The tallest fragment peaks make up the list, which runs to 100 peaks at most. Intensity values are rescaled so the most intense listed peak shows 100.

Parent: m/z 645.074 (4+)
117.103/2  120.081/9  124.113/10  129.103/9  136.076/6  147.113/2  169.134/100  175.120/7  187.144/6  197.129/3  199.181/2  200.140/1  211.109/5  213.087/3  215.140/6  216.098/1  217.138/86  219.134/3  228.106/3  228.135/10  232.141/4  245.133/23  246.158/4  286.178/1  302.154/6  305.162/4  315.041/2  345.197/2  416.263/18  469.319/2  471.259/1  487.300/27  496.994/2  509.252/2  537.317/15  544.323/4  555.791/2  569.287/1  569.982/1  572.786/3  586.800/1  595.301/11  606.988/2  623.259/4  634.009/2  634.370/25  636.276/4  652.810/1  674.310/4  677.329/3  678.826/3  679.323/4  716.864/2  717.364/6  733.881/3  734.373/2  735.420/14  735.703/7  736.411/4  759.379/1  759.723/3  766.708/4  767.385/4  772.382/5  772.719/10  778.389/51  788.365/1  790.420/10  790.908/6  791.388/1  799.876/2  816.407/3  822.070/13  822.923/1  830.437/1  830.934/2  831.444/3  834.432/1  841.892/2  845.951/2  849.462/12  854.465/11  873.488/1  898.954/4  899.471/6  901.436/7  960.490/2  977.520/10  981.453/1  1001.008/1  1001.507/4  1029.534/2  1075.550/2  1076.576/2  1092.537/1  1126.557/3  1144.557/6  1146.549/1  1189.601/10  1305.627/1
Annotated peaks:
y1 +R	175.12
y2 +A	246.16
y4 +GL	416.26
y5 +A	487.30
y6 +F	634.37
y7 +T	735.42
y8 +N	849.46
y9 +Q	977.52
y10 +D	1092.54
y11 +P	1189.60
y11 2+	595.30
y13 2+ +KD	716.86
y15 2+ +NI	830.44
y16 2+ +H	898.95
y18 2+ +GF	1001.01
y20 3+ +GF	735.70
y21 3+ +A	759.38
y22 3+ +G	778.39
y23 3+ +M	822.07
b2 +IM	245.13
b3 +G	302.15
y8-H2O	831.44
y9-NH3	960.49
b14-H2O 2+	734.37
a2	217.14
NI-CO internal	200.14
DP internal	213.09
NT internal	216.10
NI internal	228.14
NIKD internal	471.26
immonium F	120.08
y15 2+ isotope	830.93
First choice: IMGAGFGFHNIKDPDQNTFAGLAR
Posterior probability: 0.99
Close rivals: n/a
PTMs: none | Molecular formula: C115H173N33O33S | Calculated mass: 2576.2594 Da | Backbone bonds with an ion: 18 of 23 | Protein: Toll-like receptor 5 (TLR5, O60602) | Location: 264-287 | Protein's organism: Homo sapiens

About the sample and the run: Taxon: Homo sapiens. Fragmentation was carried out by HCD.